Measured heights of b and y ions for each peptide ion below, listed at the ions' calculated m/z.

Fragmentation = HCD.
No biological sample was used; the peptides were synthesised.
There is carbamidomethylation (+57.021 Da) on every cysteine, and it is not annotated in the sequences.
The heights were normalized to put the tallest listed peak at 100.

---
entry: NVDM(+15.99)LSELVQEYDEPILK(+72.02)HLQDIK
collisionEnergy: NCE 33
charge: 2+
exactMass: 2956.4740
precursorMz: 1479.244
mz: [147.113,260.197,476.181,503.282,589.265,616.366,753.425,805.340,953.541,1276.762,1405.805,1683.895]
I: [30,54,87,38,48,51,100,39,44,93,47,55]
ann: ["y1","y2","b4","y4","b5","y5","y6","b7","y7","y10","y11","y13"]

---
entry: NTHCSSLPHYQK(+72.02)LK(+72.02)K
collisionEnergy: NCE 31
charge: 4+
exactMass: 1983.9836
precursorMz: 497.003
mz: [147.113,216.098,300.613,347.229,460.313,544.809,593.335,600.219,649.877,660.429,687.252,693.393,788.488,819.888,935.978,951.551,1088.610]
I: [58,5,6,51,22,31,100,3,14,8,1,3,9,20,1,14,3]
ann: ["y1","b2","b5(2+)","y2","y3","y7(2+)","y8(2+)","b5","y9(2+)","y4","b6","y10(2+)","y5","b13(2+)","y14(2+)","y6","y7"]

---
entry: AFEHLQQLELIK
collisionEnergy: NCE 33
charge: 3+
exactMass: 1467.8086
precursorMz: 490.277
mz: [147.113,187.144,219.113,260.197,363.682,373.281,485.214,502.324,561.338,598.298,615.408,625.859,699.393,726.357,743.466,854.416,871.525,984.609]
I: [100,26,23,53,11,32,14,33,35,24,30,10,22,17,25,16,29,38]
ann: ["y1","y3(2+)","b2","y2","b6(2+)","y3","b4","y4","y9(2+)","b5","y5","y10(2+)","y11(2+)","b6","y6","b7","y7","y8"]

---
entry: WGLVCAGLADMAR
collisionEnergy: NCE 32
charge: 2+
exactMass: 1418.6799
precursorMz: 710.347
mz: [175.119,244.108,246.156,357.192,377.197,456.261,482.721,492.223,563.261,588.797,617.308,676.345,687.328,733.366,804.403,964.434,1043.498,1063.502,1176.586,1233.608,1245.575]
I: [24,89,2,60,18,3,3,4,15,3,2,9,1,32,46,100,1,38,13,13,1]
ann: ["y1","b2","y2","b3","y3","b4","y9(2+)","y4","y5","y11(2+)","y12(2+)","y6","b6","y7","y8","y9","b10","y10","y11","y12","b12"]

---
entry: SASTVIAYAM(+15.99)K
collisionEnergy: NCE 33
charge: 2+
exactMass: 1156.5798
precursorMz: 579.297
mz: [147.113,159.076,294.148,365.185,528.249,599.286,630.346,712.370]
I: [100,48,30,28,30,50,43,72]
ann: ["y1","b2","y2","y3","y4","y5","b7","y6"]

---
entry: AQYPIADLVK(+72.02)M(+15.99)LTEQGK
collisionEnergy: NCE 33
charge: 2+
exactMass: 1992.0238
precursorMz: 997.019
mz: [147.113,200.103,204.134,332.193,363.166,460.219,461.235,562.283,573.303,675.367,815.940,822.403,897.471,1022.519,1121.587,1234.671,1349.698,1420.735,1533.819,1630.872]
I: [5,100,16,13,17,4,17,21,3,12,6,16,5,31,18,7,18,23,3,16]
ann: ["y1","b2","y2","y3","b3","b4","y4","y5","b5","y6","y14(2+)","y7","y15(2+)","y8","y9","y10","y11","y12","y13","y14"]

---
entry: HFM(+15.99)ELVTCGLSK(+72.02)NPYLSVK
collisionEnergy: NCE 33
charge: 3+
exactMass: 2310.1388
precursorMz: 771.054
mz: [147.113,246.181,285.135,333.213,337.652,353.710,387.186,437.710,446.297,561.213,674.297,706.413,773.365,820.456,874.413,1020.572,1083.024,1107.604,1220.688]
I: [36,11,9,30,20,8,28,10,18,23,56,84,54,65,9,22,12,100,25]
ann: ["y1","y2","b2","y3","b5(2+)","y6(2+)","b6(2+)","b7(2+)","y4","b4","b5","y6","b6","y7","b7","y8","b18(2+)","y9","y10"]

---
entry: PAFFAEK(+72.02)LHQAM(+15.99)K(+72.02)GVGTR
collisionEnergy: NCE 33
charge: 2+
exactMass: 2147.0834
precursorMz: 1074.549
mz: [169.097,175.119,316.166,333.188,432.257,463.234,489.278,534.271,643.338,663.314,689.394,836.429,863.430,907.467,908.459,976.514,990.504,1035.525,1113.573,1172.584,1241.631,1285.668,1312.668,1485.784,1614.827,1685.864]
I: [100,44,90,44,9,36,48,32,9,41,34,18,53,33,12,28,25,38,32,85,38,45,14,22,16,16]
ann: ["b2","y1","b3","y3","y4","b4","y5","b5","y11(2+)","b6","y6","y7","b7","y8","b15(2+)","b8","y16(2+)","y9","b9","y10","b10","y11","b11","y12","y13","y14"]

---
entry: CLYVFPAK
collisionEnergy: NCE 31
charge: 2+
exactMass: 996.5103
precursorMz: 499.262
mz: [147.113,218.150,274.122,315.203,362.705,437.185,462.271,536.254,561.340,683.322,724.403,780.375,837.487]
I: [23,9,31,100,1,13,36,3,16,2,50,1,8]
ann: ["y1","y2","b2","y3","y6(2+)","b3","y4","b4","y5","b5","y6","b6","y7"]

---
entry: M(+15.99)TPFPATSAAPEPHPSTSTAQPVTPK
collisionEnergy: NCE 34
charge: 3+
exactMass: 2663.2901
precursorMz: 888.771
mz: [147.113,244.166,249.090,345.213,541.334,724.381,837.428,951.981,1002.505,1086.550,1213.642,1447.754,1673.849]
I: [45,85,80,31,67,41,43,21,23,55,100,37,27]
ann: ["y1","y2","b2","y3","y5","y14(2+)","y16(2+)","y19(2+)","y20(2+)","y22(2+)","y12","y14","y16"]

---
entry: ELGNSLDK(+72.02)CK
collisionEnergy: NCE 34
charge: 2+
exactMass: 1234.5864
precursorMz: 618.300
mz: [147.113,243.134,300.155,993.467]
I: [100,44,12,52]
ann: ["y1","b2","b3","y8"]

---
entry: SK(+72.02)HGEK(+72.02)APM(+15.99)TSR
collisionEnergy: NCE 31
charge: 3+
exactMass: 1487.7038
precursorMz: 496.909
mz: [175.119,255.621,262.151,288.155,304.147,339.666,363.199,406.201,425.214,439.724,441.719,482.236,490.246,504.245,510.234,532.756,563.763,607.287,611.278,657.803,678.324,701.343,811.394,878.440,882.432]
I: [9,1,4,2,100,7,17,37,9,1,15,7,7,1,12,1,1,85,12,1,9,1,26,1,19]
ann: ["y1","y4(2+)","y2","b2","y5(2+)","y6(2+)","y3","b6(2+)","b3","y7(2+)","b7(2+)","b4","b8(2+)","y8(2+)","y4","y9(2+)","b9(2+)","y5","b5","b11(2+)","y6","y11(2+)","b6","y7","b7"]

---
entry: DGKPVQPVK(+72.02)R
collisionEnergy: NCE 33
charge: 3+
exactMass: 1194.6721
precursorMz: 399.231
mz: [173.056,175.119,286.182,301.151,375.235,398.203,474.303,497.272,571.356,625.330]
I: [2,28,12,9,23,6,18,26,100,2]
ann: ["b2","y1","y4(2+)","b3","y2","b4","y3","b5","y4","b6"]

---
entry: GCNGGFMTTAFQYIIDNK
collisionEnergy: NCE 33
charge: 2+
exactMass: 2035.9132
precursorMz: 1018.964
mz: [147.113,218.059,261.156,332.102,376.183,389.124,446.145,489.267,593.214,602.351,765.414,893.473,1040.541,1111.578,1212.626,1313.674,1444.714,1591.782,1648.804]
I: [27,37,100,15,71,14,5,93,8,50,53,24,45,36,42,57,33,7,8]
ann: ["y1","b2","y2","b3","y3","b4","b5","y4","b6","y5","y6","y7","y8","y9","y10","y11","y12","y13","y14"]